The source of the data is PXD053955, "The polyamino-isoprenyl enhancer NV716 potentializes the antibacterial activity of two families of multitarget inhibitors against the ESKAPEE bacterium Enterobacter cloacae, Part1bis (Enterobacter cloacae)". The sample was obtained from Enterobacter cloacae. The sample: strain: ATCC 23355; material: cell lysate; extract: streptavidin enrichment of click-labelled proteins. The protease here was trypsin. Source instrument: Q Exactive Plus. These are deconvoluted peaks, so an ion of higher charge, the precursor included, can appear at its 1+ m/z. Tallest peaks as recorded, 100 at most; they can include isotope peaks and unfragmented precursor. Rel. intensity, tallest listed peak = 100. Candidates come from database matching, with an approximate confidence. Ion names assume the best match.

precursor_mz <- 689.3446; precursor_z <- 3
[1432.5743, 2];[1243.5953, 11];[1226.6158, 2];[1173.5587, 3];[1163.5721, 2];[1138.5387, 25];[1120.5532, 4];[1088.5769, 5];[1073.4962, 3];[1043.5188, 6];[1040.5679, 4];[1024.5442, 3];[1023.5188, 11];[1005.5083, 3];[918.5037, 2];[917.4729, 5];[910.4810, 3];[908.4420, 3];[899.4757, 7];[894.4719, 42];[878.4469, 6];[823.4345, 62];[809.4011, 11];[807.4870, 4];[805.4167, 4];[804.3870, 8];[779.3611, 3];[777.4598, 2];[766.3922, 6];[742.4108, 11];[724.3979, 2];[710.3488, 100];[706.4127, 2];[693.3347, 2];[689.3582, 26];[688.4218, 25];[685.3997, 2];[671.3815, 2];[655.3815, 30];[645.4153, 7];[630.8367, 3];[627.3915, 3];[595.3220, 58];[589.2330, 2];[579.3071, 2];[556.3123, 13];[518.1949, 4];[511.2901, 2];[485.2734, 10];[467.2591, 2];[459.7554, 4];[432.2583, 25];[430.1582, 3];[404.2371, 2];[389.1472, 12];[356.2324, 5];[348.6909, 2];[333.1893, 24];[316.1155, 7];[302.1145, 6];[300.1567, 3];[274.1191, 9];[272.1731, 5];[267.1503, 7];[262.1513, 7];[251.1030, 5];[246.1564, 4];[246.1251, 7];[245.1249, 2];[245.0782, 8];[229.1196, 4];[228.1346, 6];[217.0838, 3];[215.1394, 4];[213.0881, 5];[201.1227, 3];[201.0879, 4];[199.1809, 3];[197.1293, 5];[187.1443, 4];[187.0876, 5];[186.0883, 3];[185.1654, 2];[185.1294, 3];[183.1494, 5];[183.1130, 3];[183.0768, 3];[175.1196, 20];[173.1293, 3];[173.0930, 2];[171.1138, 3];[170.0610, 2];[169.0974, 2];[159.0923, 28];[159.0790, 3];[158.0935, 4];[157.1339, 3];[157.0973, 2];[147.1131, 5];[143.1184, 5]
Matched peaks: 143.12 (AV-CO internal); 157.13 (AL-CO internal); 158.09 (y1-NH3+); 159.09 (immonium W); 171.11 (AV internal); 173.09 (EA-CO internal); 175.12 (y1+); 183.08 (EA-H2O internal); 185.13 (AL internal); 201.09 (EA internal); 201.12 (LD-CO internal); 217.08 (DE-CO internal); 229.12 (LD internal); 245.08 (DE internal); 245.12 (y2-NH3+); 246.13 (SW-CO internal); 262.15 (y2+); 274.12 (SW internal); 300.16 (EAV internal); 302.11 (WD internal); 316.12 (DEA internal); 333.19 (y3+); 356.23 (b4+); 389.15 (SWD internal); 432.26 (y4+); 467.26 (b5-H2O+); 485.27 (b5+); 556.31 (b6+); 595.32 (y5+); 655.38 (b7+); 710.35 (y6+); 724.40 (b8-H2O+); 742.41 (b8+); 805.42 (y7-H2O+); 823.43 (y7+); 894.47 (y8+); 910.48 (b9-H2O+); 1005.51 (y9-H2O+); 1023.52 (y9+); 1043.52 (b10+); 1138.54 (y10+); 1243.60 (b12+)
Shortlist:
1. GGKLEAVSWDEALDYVASR | 0.99
Mods: none; Calculated mass: 2065.0116 Da; Mass error: +0.2 ppm; Share of listed intensity explained: 69%; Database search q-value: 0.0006; Source protein: Formate dehydrogenase subunit alpha (fdhF, A0A7H8UAY9); Position in protein: 72-90; Taxon: Enterobacter cloacae; Neutral mass: 2065.012 Da; Stretches of unproven order: G1-L4